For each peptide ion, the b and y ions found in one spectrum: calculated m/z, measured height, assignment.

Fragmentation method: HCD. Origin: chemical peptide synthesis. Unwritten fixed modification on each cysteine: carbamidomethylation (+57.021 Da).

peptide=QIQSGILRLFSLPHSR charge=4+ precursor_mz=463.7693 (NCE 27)
175.119 (46) y1
200.109 (58) y3(2+)
242.150 (111) b2
248.635 (784) y4(2+)
262.151 (88) y2
371.549 (37) y9(3+)
399.210 (157) y3
409.244 (158) y10(3+)
446.938 (93) y11(3+)
465.945 (348) y12(3+)
478.769 (19) y8(2+)
494.956 (962) y13(3+)
496.263 (999) y4
537.642 (113) y14(3+)
556.820 (49) y9(2+)
609.347 (54) y5
613.362 (561) y10(2+)
622.362 (22) b11(2+)
669.904 (165) y11(2+)
696.379 (115) y6
698.415 (173) y12(2+)
741.931 (120) y13(2+)
805.960 (26) y14(2+)

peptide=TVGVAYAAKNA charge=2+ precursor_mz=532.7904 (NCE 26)
201.123 (637) b2
204.098 (82) y2
258.145 (357) b3
319.169 (4) y6(2+)
332.193 (134) y3
354.687 (12) y7(2+)
357.213 (156) b4
403.230 (133) y4
404.222 (21) y8(2+)
428.250 (64) b5
431.245 (6) b9(2+)
432.732 (10) y9(2+)
474.267 (183) y5
482.267 (17) y10(2+)
488.267 (28) b10(2+)
591.314 (15) b6
637.330 (326) y6
662.351 (28) b7
708.367 (555) y7
733.388 (20) b8
807.436 (60) y8
861.483 (23) b9
864.457 (999) y9
963.526 (13) y10
975.526 (6) b10

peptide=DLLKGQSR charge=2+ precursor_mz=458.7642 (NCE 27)
175.119 (206) y1
229.118 (629) b2
288.167 (150) y5(2+)
344.709 (664) y6(2+)
401.251 (199) y7(2+)
447.231 (882) y4
575.326 (999) y5
688.410 (607) y6

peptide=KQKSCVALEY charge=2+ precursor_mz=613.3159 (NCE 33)
182.081 (999) y1
257.161 (91) b2
311.124 (239) y2
366.197 (65) b6(2+)
385.256 (99) b3
401.716 (218) b7(2+)
424.208 (40) y3
458.258 (293) b8(2+)
472.288 (41) b4
522.779 (274) b9(2+)
632.318 (142) b5
731.387 (331) b6
802.424 (686) b7
915.508 (706) b8
969.471 (69) y8
1044.551 (229) b9
1097.530 (59) y9

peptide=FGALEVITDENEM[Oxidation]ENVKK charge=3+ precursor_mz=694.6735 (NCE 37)
147.113 (170) y1
205.097 (999) b2
275.208 (175) y2
276.134 (562) b3
374.276 (39) y3
389.218 (40) b4
488.319 (104) y4
504.245 (31) y8(2+)
518.261 (49) b5
568.766 (18) y9(2+)
617.362 (63) y5
626.280 (20) y10(2+)
676.804 (50) y11(2+)
733.346 (43) y12(2+)
764.397 (60) y6
893.440 (36) y7
1007.483 (78) y8
1136.525 (56) y9
1251.552 (57) y10
1352.600 (134) y11
1465.684 (37) y12

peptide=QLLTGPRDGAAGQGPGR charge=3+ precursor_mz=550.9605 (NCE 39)
165.100 (58) y3(2+)
175.119 (420) y1
232.140 (57) y2
242.150 (87) b2
329.193 (97) y3
386.215 (290) y4
505.275 (40) b10(2+)
514.273 (87) y5
569.789 (96) y12(2+)
571.295 (262) y6
598.300 (495) y13(2+)
642.332 (157) y7
648.824 (756) y14(2+)
705.366 (999) y15(2+)
713.369 (233) y8
761.908 (177) y16(2+)
770.390 (203) y9
885.417 (119) y10

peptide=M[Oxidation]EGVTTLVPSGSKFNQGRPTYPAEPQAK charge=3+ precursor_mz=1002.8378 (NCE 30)
147.113 (24) y1
218.150 (43) y2
277.085 (269) b2
334.107 (216) b3
433.175 (135) b4
443.261 (492) y4
534.223 (63) b5
740.394 (155) y7
748.355 (61) b7
916.476 (41) y16(2+)
1080.545 (999) y20(2+)
1101.557 (56) y10
1130.079 (324) y21(2+)
1186.621 (153) y22(2+)
1237.145 (84) y23(2+)
1287.669 (160) y24(2+)
1703.850 (53) y15

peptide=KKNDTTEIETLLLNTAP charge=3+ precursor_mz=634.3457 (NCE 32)
116.071 (999) y1
129.102 (332) b2(2+)
187.108 (90) y2
409.206 (39) b7(2+)
465.748 (48) b8(2+)
530.269 (35) b9(2+)
580.793 (89) b10(2+)
587.315 (27) b5
637.335 (244) b11(2+)
688.362 (28) b6
693.877 (299) b12(2+)
750.419 (115) b13(2+)
807.441 (55) b14(2+)
817.405 (66) b7
857.965 (37) b15(2+)
930.489 (37) b8
1059.532 (26) b9
1160.579 (28) b10
1273.663 (36) b11

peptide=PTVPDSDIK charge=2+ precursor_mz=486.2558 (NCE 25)
147.113 (104) y1
199.108 (348) b2
260.197 (401) y2
298.176 (229) b3
337.671 (21) y6(2+)
387.206 (31) y7(2+)
437.729 (9) y8(2+)
462.256 (107) y4
510.256 (38) b5
577.283 (29) y5
674.336 (999) y6
712.315 (221) b7
773.404 (342) y7
825.399 (25) b8
874.452 (201) y8

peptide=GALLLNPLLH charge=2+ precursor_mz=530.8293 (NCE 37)
129.066 (74) b2
156.077 (640) y1
242.150 (999) b3
269.161 (547) y2
355.234 (172) b4
382.245 (60) y3
468.318 (10) b5
479.298 (748) y4
582.361 (4) b6
593.341 (266) y5
679.414 (4) b7
706.425 (254) y6
819.509 (116) y7
932.593 (9) y8